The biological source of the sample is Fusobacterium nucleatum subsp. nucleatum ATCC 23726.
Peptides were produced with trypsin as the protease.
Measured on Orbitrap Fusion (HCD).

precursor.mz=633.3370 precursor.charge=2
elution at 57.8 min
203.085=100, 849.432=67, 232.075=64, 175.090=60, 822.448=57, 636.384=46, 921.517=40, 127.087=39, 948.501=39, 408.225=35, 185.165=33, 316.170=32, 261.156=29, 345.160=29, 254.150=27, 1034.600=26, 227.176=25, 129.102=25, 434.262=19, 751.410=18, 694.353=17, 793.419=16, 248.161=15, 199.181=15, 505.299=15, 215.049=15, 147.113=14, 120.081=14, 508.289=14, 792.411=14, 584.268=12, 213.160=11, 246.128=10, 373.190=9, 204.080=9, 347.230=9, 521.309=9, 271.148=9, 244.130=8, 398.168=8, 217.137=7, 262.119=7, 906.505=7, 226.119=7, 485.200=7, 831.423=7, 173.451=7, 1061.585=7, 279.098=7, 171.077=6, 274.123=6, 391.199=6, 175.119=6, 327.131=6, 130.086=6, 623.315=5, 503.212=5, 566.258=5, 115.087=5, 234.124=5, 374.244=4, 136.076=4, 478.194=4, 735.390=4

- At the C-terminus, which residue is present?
  Lysine (K).

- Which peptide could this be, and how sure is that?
  AC(+57.02)LVADGIYRK - 99%

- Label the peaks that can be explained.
  232.075 -> b(2), 822.448 -> y(7), 636.384 -> y(5), 921.517 -> y(8), 345.160 -> b(3), 1034.600 -> y(9), 129.102 -> y(1)-H2O, 751.410 -> y(6), 147.113 -> y(1), 373.190 -> int(C(+57.02)LV), 204.080 -> a(2), 130.086 -> y(1)-NH3, 136.076 -> immonium Y

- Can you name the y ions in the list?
  y1, y5, y6, y7, y8 and y9.